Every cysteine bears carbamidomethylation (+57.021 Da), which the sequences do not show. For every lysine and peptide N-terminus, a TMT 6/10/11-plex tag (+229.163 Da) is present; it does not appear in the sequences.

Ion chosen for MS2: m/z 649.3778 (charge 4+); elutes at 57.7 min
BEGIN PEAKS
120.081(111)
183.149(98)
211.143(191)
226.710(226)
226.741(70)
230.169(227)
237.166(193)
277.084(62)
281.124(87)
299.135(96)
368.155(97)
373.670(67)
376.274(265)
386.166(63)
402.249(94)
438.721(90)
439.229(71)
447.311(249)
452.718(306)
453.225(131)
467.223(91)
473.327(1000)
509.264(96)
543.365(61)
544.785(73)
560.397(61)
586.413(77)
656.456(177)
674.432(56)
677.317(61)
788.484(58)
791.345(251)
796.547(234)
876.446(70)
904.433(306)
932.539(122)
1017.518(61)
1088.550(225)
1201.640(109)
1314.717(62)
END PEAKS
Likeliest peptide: GGW[Dioxidation]DNLLAIIPGGSSVPLIPK
P(correct): 0.85
Modified residues: dioxidation on W3
Elemental formula: C114[13C]8H198N26[15N]2O33
Calculated monoisotopic mass: 2593.4885 Da
Error: -2.5 ppm
Share of listed intensity explained: 59%
Bond coverage: 11 of 20
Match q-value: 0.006
From protein: NADH dehydrogenase [ubiquinone] flavoprotein 1, mitochondrial (At5g08530, Q9FNN5)
Protein positions: 332-352
Species: Arabidopsis thaliana
Precursor neutral mass: 2593.482 Da
Order not fixed by the main ion series: G1-D4, P11-V16, P17-L18
Fragment assignments: internal-IP-CO = 183.149 | internal-IP = 211.143 | whole tag = 230.169 | y2++ = 237.166 | internal-PGGS = 299.135 | y1 = 376.274 | internal-PGGSS = 386.166 | y2 = 473.327 | y3 = 586.413 | b4 = 677.317 | b5 = 791.345 | y5 = 796.547 | a6 = 876.446 | b6 = 904.433 | b7 = 1017.518 | b8 = 1088.550 | b9 = 1201.640 | b10 = 1314.717

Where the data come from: Organism of origin: Arabidopsis thaliana. The sample: material: whole seedlings. Protein digestion was performed with trypsin. MS instrument: Q Exactive | fragmentation: HCD.